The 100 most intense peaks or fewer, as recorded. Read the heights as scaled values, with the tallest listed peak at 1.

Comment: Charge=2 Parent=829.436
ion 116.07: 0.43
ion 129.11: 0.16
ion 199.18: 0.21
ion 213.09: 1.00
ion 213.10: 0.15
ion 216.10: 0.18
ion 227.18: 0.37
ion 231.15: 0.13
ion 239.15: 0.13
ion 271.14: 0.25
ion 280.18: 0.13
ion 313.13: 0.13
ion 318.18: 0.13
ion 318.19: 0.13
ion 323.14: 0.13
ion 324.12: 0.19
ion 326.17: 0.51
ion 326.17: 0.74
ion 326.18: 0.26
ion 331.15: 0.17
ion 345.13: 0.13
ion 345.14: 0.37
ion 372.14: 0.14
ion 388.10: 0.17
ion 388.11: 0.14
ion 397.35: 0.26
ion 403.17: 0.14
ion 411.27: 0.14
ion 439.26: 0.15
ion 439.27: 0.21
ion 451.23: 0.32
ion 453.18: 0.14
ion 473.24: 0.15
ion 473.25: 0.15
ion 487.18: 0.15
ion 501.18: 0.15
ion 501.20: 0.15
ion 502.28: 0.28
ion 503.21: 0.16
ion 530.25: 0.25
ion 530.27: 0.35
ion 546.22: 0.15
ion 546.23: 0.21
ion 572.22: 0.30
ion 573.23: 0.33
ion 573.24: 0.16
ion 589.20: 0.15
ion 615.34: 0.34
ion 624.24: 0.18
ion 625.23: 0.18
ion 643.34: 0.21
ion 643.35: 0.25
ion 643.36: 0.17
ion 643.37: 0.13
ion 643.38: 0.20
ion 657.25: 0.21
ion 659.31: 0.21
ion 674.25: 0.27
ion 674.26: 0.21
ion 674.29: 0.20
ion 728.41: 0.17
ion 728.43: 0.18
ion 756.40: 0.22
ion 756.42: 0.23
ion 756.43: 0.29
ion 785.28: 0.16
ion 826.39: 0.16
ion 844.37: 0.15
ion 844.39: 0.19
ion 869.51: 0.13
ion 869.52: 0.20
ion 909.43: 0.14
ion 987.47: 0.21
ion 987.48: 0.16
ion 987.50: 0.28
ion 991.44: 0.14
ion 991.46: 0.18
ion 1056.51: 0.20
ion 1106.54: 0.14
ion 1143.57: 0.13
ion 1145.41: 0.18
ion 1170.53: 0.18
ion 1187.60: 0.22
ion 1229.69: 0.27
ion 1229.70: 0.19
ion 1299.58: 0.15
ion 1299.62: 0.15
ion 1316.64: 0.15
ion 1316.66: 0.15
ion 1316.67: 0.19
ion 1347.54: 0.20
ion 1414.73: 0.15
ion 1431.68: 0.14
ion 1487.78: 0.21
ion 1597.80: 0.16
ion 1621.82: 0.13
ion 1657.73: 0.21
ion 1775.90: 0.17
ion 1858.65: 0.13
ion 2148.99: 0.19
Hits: {"LIPDIFGITNESNQP": "very likely, 90%"}
PTMs: none
Bonds covered: 6 of 14
Protein match: T-cell immunomodulatory protein (ITFG1, Q8TB96)
Residues: 167-181
Order taken from the database: P3-D4, I5-G7, T9-N13
Annotation: 116.07 [y1] | 199.18 [a2] | 227.18 [b2] | 439.26 [b4] | 728.43 [a7] | 756.43 [b7] | 869.51 [b8] | 1316.64 [y12-H2O] | 1414.73 [b13] | 1431.68 [y13]

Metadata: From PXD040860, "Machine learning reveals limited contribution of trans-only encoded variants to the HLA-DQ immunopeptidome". Sample organism: Homo sapiens. Sample conditions: run type: fraction series; strain: IHW09090; material: HLA-homozygous B lymphoblastoid cells; medium: RPMI with 15% fetal bovine serum and sodium pyruvate; extract: HLA-DQ-bound peptides (SPVL3 antibody affinity eluate); fraction: RP-HPLC fraction 25. Proteolytic digestion was not part of the sample preparation. Instrument = TripleTOF 5600.